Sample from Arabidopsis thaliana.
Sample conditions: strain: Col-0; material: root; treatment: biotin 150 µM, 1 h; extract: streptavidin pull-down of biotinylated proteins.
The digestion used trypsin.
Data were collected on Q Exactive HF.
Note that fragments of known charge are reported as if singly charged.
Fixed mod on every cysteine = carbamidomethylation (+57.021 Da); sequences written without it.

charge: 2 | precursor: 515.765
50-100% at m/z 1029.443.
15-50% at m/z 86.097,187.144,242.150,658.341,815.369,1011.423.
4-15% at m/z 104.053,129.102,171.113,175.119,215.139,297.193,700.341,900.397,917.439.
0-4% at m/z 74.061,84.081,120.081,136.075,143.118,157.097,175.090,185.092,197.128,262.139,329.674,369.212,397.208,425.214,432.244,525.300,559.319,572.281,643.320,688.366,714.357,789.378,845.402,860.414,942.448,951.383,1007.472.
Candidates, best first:
#1 LGAMPEGLKD	99%
Elemental formula: C44H75N11O15S; Share of listed intensity explained: 33%; Cleavages seen: 6 of 9; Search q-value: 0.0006; Precursor neutral mass: 1029.515 Da; Peptide ends: one end was not made by the enzyme; Residues whose order the peaks leave open: P5-E6, G7-L8, K9-D10
Marked peaks: 84.081 is immonium K-NH3 | 86.097 is immonium L/I | 104.053 is immonium M | 143.118 is a2 | 171.113 is b2 | 242.150 is b3 | 262.139 is y2 | 329.674 is y6(2+) | 397.208 is int PEGL | 432.244 is y4 | 525.300 is int PEGLK | 658.341 is y6 | 789.378 is y7 | 860.414 is y8 | 917.439 is y9